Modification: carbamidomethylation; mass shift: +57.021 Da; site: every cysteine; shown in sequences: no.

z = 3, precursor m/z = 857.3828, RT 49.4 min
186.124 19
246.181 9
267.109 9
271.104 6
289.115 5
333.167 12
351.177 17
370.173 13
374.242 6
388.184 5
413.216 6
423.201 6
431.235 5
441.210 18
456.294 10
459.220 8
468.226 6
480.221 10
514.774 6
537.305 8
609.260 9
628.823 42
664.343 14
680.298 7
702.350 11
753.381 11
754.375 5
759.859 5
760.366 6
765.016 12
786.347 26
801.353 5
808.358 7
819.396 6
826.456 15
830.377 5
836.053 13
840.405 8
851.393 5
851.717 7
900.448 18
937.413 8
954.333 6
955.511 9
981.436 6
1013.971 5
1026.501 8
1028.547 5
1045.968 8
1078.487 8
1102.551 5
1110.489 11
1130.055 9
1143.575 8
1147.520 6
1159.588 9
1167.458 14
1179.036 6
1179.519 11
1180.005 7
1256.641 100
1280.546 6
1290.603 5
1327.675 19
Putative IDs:
1. NVHEEAQEDDIM[+15.9949]DKFSEYGAVK: almost certain, 99%
Precursor error: -0.5 ppm | Share of listed intensity explained: 42% | From protein: RNA-binding protein 8A (Esi_0189_0043, D7FPG0) | Protein's organism: Ectocarpus siliculosus
Peaks accounted for: 246.181 (y2), 374.242 (y4), 537.305 (y5), 753.381 (y7), 900.448 (y8), 1028.547 (y9), 514.774 (y9^2), 1143.575 (y10), 1290.603 (y11), 702.350 (y12^2), 759.859 (y13^2), 981.436 (y17^2), 1045.968 (y18^2), 1110.489 (y19^2), 1179.036 (y20^2), 786.347 (y20^3), 351.177 (b3), 480.221 (b4), 609.260 (b5), 680.298 (b6), 808.358 (b7), 937.413 (b8), 1167.458 (b10), 1280.546 (b11), 1013.971 (y18-64^2), 1078.487 (y19-64^2), 333.167 (b3-18), 186.124 (a2), 836.053 (precursor-64^3), 851.393 (precursor-18^3), 851.717 (precursor-17^3)
Probably co-isolated: SGGSVAPGFEGGQQPLAR [z=2] - 289.115 (b4), 388.184 (b5), 456.294 (y4), 459.220 (b6), 760.366 (b9), 826.456 (y8), 1159.588 (y11), 1256.641 (y12), 1327.675 (y13)

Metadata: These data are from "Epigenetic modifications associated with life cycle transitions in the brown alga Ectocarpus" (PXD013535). The sample material stems from Ectocarpus siliculosus. Recorded for this sample: strain: Ec32; material: histones from isolated nuclei; extract: acid-extracted histones, SDS-PAGE gel band, protease digest. Digestion of the proteins employed trypsin. Acquisition details: instrument Q Exactive HF-X, fragmentation HCD.